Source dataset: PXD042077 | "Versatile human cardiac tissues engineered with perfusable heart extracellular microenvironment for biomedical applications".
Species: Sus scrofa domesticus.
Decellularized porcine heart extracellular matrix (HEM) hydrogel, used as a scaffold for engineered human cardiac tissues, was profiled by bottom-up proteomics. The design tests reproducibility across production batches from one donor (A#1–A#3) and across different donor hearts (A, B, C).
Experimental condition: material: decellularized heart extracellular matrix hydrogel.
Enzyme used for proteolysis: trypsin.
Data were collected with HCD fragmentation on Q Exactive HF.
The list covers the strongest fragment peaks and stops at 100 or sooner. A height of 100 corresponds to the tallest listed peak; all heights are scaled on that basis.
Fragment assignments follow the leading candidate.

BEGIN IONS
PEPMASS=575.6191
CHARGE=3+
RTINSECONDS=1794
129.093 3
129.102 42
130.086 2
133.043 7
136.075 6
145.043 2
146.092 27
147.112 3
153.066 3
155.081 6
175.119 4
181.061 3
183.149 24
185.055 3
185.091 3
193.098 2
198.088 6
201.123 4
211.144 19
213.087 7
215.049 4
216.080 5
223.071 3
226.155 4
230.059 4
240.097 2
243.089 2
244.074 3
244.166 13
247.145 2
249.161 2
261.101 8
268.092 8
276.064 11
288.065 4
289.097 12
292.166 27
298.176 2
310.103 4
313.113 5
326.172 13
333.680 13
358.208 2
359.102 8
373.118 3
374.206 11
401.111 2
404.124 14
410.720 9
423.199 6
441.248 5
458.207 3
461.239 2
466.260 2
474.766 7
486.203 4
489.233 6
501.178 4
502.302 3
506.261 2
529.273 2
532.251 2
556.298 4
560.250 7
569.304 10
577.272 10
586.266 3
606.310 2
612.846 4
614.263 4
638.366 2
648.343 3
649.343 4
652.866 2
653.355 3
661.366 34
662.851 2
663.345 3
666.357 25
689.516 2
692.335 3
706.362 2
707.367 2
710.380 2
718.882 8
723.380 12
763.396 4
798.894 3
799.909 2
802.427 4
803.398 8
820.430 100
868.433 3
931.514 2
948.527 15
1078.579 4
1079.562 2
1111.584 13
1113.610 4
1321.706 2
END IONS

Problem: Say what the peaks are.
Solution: y1 +K = 147.112 | y2 +P = 244.166 | y3 +N = 358.208 | y5 +PN = 569.304 | y6 +P = 666.357 | y6++ = 333.680 | y7 +G = 723.380 | y8 +P = 820.430 | y8++ = 410.720 | y9 +K = 948.527 | y9++ = 474.766 | y10 +Y = 1111.584 | y10++ = 556.298 | y11++ +I = 612.846 | y12++ +P = 661.366 | y12+++ = 441.248 | y13++ +D = 718.882 | y14++ +C[Carbamidomethyl] = 798.894 | b2 +[Carbamidomethyl]-AC[Carbamidomethyl] = 289.097 | b3 +D = 404.124 | b4 +P = 501.178 | b5 +I = 614.263 | y1-H2O = 129.102 | y1-NH3 = 130.086 | y2-H2O = 226.155 | y8-NH3 = 803.398 | y9-NH3++ = 466.260 | a2 = 261.101 | a5 = 586.266 | internal PG = 155.081 | internal PI-CO = 183.149 | internal DP-CO = 185.091 | internal PI = 211.144 | internal DP = 213.087 | internal C[Carbamidomethyl]D = 276.064 | internal YK = 292.166 | internal DPI = 326.172 | internal C[Carbamidomethyl]DP = 373.118 | internal PIY = 374.206 | internal PPNN = 423.199 | internal C[Carbamidomethyl]DPI = 486.203 | internal DPIY = 489.233 | internal PIYK = 502.302 | internal PGPPNN = 577.272 | Imm-C(cam) = 133.043 | Imm-Y = 136.075

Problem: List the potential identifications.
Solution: [Carbamidomethyl]-AC[Carbamidomethyl]DPIYKPGPPNNPK
Match confidence: strong
Alternative assignments: n/a